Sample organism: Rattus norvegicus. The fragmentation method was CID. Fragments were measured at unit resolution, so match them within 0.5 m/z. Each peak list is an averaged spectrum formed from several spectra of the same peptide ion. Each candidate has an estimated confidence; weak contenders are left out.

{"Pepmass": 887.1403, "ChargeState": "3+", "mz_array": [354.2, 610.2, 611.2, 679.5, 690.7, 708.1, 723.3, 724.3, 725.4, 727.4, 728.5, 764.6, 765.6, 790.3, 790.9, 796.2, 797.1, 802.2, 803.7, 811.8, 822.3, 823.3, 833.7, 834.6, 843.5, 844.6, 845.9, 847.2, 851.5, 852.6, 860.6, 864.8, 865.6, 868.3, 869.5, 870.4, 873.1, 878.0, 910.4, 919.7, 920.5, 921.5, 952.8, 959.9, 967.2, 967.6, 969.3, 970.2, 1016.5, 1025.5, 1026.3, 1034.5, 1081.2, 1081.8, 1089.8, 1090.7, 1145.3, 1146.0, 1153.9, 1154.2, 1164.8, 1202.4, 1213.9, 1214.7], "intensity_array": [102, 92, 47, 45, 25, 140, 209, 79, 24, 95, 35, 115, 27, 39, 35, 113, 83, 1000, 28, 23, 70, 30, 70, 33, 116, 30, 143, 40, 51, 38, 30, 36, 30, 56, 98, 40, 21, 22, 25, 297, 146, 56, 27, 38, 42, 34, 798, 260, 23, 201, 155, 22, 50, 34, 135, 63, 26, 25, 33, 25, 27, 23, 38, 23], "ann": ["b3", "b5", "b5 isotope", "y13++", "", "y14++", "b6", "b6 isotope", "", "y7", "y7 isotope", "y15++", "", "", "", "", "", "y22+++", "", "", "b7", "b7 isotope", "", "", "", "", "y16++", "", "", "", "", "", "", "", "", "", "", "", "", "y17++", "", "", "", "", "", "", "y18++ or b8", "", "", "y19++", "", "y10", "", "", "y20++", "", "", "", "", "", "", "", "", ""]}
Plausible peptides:
  C(+39.99)LPQQIVFYIGHGELGHPAILVSK | secure
Modified residues: cyclised carbamidomethylation on C1
Theoretical neutral mass: 2658.3992 Da
Intensity explained: 62%
Backbone bonds with an ion: 12 of 23
Residues whose order the peaks leave open: C1-L2, H12-E14, L15-H17, P18-K24